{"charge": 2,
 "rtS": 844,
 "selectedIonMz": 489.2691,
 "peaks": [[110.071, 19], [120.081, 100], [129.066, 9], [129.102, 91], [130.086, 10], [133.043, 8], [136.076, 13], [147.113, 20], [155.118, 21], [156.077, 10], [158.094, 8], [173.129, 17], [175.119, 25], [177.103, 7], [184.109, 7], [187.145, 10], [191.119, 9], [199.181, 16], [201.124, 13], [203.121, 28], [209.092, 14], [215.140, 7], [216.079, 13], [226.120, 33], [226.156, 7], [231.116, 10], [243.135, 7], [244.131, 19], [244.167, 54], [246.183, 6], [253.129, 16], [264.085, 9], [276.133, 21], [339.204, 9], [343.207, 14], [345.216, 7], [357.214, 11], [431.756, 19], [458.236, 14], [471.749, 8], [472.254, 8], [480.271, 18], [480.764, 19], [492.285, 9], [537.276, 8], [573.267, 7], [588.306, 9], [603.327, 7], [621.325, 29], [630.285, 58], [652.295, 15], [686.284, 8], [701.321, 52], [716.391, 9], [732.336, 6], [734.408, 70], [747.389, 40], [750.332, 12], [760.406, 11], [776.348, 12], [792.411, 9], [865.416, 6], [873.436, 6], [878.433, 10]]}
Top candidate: DKLEFTPK (99%)
Modified residues: none; Chemical formula: C45H72N10O14; Monoisotopic mass: 976.5229 Da; Error: +0.7 ppm; Observed mass: 976.524 Da; Residues whose order the peaks leave open: none
Marked peaks: 120.081 Imm-F, 129.102 y1-H2O, 130.086 y1-NH3, 147.113 y1, 226.120 b2-H2O, 226.156 y2-H2O, 244.131 b2, 244.167 y2, 339.204 b3-H2O, 345.216 y3, 357.214 b3, 431.756 y7²⁺, 480.271 prec-H2O²⁺, 480.764 prec-NH3²⁺, 492.285 y4, 621.325 y5, 716.391 y6-H2O, 734.408 y6

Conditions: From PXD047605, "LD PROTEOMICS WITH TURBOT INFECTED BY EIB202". Sampled organism(s): Scophthalmus maximus. Conditions of this sample: material: liver lipid droplets; time: 48 hours post-injection; treatment: PBS injection (control). Peptides were produced with trypsin as the protease. Acquisition: HCD on Q Exactive HF.